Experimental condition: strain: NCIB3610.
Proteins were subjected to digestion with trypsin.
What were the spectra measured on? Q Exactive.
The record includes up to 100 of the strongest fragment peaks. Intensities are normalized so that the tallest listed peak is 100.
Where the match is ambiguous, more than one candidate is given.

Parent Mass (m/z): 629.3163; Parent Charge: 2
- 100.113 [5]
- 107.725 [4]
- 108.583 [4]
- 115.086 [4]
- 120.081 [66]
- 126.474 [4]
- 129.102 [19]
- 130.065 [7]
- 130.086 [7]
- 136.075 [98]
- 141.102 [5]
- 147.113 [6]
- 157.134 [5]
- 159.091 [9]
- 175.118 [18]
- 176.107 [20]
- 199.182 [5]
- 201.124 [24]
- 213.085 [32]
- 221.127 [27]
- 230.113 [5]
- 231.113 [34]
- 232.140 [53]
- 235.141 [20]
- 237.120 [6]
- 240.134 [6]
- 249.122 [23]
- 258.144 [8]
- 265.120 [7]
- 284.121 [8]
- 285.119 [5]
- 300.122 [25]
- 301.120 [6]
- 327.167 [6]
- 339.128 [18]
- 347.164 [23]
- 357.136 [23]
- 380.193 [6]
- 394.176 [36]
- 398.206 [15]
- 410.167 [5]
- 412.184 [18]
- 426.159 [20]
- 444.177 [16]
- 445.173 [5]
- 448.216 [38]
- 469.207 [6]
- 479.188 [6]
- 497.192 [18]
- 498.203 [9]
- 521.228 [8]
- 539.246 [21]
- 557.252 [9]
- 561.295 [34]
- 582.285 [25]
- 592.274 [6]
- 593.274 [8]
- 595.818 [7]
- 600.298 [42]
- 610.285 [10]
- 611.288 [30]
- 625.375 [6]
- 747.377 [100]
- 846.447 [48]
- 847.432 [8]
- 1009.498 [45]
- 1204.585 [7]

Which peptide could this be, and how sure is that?
1. FTYVWLTN(deam)GR (prob. 0.99)

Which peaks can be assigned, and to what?
120.081 Imm-F
136.075 Imm-Y
159.091 Imm-W
175.118 y1
221.127 a2
231.113 b2-H2O
232.140 y2
249.122 b2
347.164 y3
394.176 b3-H2O
412.184 b3
448.216 y4
561.295 y5
747.377 y6
846.447 y7
1009.498 y8

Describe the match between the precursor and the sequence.
Expected m/z 629.3168; deviation -0.7 ppm.

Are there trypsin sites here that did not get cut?
Missed cleavages: none.